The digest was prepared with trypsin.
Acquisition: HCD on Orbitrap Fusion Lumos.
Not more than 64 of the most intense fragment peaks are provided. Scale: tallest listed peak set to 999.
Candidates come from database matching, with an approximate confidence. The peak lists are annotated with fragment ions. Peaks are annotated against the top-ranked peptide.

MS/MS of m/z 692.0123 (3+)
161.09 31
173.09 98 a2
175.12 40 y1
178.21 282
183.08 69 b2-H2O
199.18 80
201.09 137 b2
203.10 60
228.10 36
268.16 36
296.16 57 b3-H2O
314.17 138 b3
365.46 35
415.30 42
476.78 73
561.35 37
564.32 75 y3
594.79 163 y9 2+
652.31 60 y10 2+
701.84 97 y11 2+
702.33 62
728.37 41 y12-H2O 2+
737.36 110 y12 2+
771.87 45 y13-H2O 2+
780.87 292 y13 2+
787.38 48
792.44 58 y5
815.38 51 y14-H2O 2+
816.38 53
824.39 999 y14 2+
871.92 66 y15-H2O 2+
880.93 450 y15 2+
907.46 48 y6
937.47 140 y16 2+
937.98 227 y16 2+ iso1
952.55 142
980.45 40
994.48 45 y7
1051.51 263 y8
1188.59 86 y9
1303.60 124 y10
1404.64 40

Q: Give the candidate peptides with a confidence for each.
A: EALLSSAVDHGSDEVK[+114.0429]FR (high)

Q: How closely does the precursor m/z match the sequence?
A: The calculated value is m/z 692.0115, and the resulting error is +1.1 ppm.

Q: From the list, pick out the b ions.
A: b2 and b3.

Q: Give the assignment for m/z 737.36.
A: The peak at m/z 737.36 belongs to y12 2+, i.e. the last 12 residues (AVDHGSDEVKFR), charge 2+.